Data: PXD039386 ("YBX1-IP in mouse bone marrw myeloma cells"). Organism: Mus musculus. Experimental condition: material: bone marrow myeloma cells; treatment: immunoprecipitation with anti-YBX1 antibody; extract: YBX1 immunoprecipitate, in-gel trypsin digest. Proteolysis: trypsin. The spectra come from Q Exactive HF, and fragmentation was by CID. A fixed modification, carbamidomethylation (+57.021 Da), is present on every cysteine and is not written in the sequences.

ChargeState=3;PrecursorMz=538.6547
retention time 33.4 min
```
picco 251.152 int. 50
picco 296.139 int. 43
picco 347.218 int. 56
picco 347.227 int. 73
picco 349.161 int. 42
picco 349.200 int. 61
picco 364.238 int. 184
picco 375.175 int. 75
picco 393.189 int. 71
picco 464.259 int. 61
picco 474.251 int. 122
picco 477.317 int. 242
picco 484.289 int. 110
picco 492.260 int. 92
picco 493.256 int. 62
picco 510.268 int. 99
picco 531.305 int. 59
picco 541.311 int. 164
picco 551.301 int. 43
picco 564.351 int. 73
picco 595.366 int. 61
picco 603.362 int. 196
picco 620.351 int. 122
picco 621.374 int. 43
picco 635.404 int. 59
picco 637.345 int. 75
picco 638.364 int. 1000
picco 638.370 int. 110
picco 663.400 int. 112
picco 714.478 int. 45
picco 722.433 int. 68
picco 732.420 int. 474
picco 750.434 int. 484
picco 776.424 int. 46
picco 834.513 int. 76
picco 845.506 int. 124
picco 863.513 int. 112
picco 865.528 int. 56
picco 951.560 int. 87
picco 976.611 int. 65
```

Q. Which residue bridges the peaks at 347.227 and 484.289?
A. A residue mass of 137.059, that of histidine (H), matches the observed gap of 137.062.

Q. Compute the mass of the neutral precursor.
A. 1612.942 Da, calculated as (m/z − 1.00728) × 3.

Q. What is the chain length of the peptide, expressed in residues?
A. Number of residues: 14.

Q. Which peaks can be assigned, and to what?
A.
- y3 +TVK, 347.23
- y4 +H, 484.29
- y5 +G, 541.31
- y6 +P, 638.36
- y9 +SLL, 951.56
- b2 +HL, 251.15
- b3 +I, 364.24
- b4 +L, 477.32
- b5 +W, 663.40
- b6 +S, 750.43
- b7 +L, 863.51
- b8 +L, 976.61
- y6-H2O, 620.35
- b6-H2O, 732.42
- b7-H2O, 845.51
- a5, 635.40
- a6, 722.43
- internal GHT, 296.14
- internal PGHT, 393.19
- internal PGHTV, 492.26

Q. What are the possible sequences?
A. HLILWSLLPGHTVK, probability 0.99

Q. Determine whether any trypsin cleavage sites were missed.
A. None were missed.

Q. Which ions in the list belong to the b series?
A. b2, b3, b4, b5, b6, b7 and b8.

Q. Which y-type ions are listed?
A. y3, y4, y5, y6 and y9.

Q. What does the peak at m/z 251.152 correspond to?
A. m/z 251.152 is due to b2, that is, the first 2 residues (HL), charge 1+.